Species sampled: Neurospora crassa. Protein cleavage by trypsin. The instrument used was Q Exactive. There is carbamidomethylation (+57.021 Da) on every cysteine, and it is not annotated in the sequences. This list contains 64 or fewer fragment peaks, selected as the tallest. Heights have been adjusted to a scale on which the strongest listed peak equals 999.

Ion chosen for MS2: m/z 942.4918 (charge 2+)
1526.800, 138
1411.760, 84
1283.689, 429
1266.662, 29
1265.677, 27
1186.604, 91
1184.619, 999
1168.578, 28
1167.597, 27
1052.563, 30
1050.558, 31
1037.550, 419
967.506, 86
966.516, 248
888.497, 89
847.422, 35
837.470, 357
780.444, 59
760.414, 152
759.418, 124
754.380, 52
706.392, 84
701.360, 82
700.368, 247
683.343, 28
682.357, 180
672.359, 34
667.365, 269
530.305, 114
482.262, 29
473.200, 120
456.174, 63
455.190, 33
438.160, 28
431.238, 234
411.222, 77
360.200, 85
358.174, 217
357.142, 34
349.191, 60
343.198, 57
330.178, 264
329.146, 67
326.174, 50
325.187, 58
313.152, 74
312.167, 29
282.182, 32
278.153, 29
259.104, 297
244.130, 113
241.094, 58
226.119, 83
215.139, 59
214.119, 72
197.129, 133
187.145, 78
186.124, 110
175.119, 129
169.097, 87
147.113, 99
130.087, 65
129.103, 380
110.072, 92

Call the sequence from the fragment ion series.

The precursor ion (m/z 942.4918, charge 2+) has a neutral mass of 1882.969 Da.

y series read C-terminus first; origin at water plus a proton (19.018):
y1 175.119: +156.101 = R
y3 360.200: +185.081 = perhaps A + N, or G + Q (order unknown)
y4 431.238: +71.038 = A
y5 530.305: +99.067 = V
y6 667.365: +137.060 = H
y7 780.444: +113.079 = L/I
y8 837.470: +57.026 = G
y9 966.516: +129.046 = E
y10 1037.550: +71.034 = A
y11 1184.619: +147.069 = F
y12 1283.689: +99.070 = V
y14 1526.800: +243.111 = perhaps D + K, or G + W (order unknown)
Remaining mass between the last y ion and MH+: 357.18 = a gap of unknown composition

The b ions, taken from the N-terminus, build up from a proton (1.007):
b 259.104: +258.097 = a gap consistent with E + E
b 358.174: +99.070 = V
b 473.200: +115.026 = D
b 700.368: +227.168 = perhaps K + V (order unknown)

From b 473.200, y 1283.689 and the neutral mass: 128.09 = K

Result: [258.097]VDKVFAEGLHVA[185.081]R, incomplete where a mass is shown. I and L are not distinguished.

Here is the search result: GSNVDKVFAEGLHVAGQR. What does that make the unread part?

258.097: GSN, 258.096 by calculation
185.081: GQ, 185.080 by calculation
Its calculated mass is 1882.965 Da, and the precursor gives 1882.969.

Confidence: 99%
Assigned peaks: y1 at 175.119; y3 at 360.200; y4 at 431.238; y5 at 530.305; y6 at 667.365; y7 at 780.444; y8 at 837.470; y9 at 966.516; y10 at 1037.550; y11 at 1184.619; y12 at 1283.689; y13^2 at 706.392; y14 at 1526.800; b3 at 259.104; b4 at 358.174; b5 at 473.200; b7 at 700.368; y11-NH3 at 1167.597; y12-H2O at 1265.677; y12-NH3 at 1266.662; b3-H2O at 241.094; b5-H2O at 455.190; b5-NH3 at 456.174; b7-H2O at 682.357; b7-NH3 at 683.343; b15-NH3^2 at 754.380; a4 at 330.178; int NV-CO at 186.124; int NV at 214.119; int DK at 244.130; int NVD at 329.146; int VDK at 343.198; imm(H) at 110.072